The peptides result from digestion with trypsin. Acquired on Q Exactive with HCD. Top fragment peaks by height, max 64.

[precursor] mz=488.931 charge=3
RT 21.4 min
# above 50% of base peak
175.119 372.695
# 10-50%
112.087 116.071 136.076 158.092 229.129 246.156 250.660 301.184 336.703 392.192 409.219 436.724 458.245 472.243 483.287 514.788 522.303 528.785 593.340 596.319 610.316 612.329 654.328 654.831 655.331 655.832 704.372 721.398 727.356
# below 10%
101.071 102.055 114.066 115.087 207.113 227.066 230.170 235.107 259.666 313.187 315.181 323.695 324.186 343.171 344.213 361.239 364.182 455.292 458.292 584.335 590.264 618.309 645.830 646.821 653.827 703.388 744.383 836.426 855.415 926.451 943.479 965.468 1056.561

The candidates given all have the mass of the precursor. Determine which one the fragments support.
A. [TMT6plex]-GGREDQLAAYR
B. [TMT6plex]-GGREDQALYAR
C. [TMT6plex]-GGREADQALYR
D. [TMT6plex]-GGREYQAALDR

Answer: B
Match counts for b and y ions: 15 for A, 20 for B, 10 for C and 7 for D.

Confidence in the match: 99%
Fragment annotation:
101.07,imm Q
102.06,imm E
112.09,imm R-17
136.08,imm Y
158.09,y1-17
175.12,y1
207.11,internal-YA-28
229.13,y2-17
230.17,intact tag
235.11,internal-YA
246.16,y2
250.66,b3(2+)
313.19,internal-QAL
315.18,b4(2+)
343.17,internal-GRE
344.21,b2
364.18,b5-17(2+)
372.70,b5(2+)
392.19,y3-17
409.22,y3
436.72,b6(2+)
472.24,b7(2+)
483.29,b3-17
522.30,y4
528.79,b8(2+)
593.34,y5
610.32,b9(2+)
612.33,b4-17
645.83,b10(2+)
704.37,y6-17
721.40,y6
727.36,b5-17
744.38,b5
836.43,y7
855.42,b6-17
926.45,b7-17
943.48,b7
965.47,y8
1056.56,b8